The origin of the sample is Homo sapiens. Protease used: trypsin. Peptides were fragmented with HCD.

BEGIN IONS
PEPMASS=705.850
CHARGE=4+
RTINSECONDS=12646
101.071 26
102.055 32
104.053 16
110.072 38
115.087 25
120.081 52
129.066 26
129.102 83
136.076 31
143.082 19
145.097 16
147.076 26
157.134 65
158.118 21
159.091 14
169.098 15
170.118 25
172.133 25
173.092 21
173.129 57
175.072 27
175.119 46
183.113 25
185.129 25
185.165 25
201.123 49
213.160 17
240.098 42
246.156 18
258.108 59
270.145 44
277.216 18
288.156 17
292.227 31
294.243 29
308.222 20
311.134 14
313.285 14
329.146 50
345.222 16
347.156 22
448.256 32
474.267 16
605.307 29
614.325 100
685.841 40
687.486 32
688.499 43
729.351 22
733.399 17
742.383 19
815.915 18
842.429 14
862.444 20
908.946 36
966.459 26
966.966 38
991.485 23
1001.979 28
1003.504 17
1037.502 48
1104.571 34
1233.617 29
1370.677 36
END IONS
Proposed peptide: SSTAISSIAADGEFLHELEEKMEVAR
Match confidence: high
Modifications: none
Theoretical neutral mass: 2819.3647 Da
Annotation:
157.134	internal AI-CO
258.108	b3-H2O
173.129	internal IS-CO
120.081	imm(F)
329.146	b4-H2O
201.123	internal IS
1037.502	y18(2+)
175.119	y1
685.841	y11(2+)
110.072	imm(H)
966.966	y16(2+) isotope
908.946	y15(2+)
1370.677	y11
1104.571	y9
102.055	imm(E)
605.307	y5
1233.617	y10
1001.979	y17(2+)
175.072	b2
966.459	y16(2+)
147.076	a2
183.113	internal IS-H2O
185.129	internal AI
115.087	internal AA-CO
991.485	y8
347.156	b4
173.092	internal TA
862.444	y7
143.082	internal AA
742.383	y12(2+)
815.915	y13(2+)
246.156	y2
733.399	y6
288.156	y7(3+)
345.222	y3
474.267	y4
145.097	internal TA-CO
104.053	imm(M)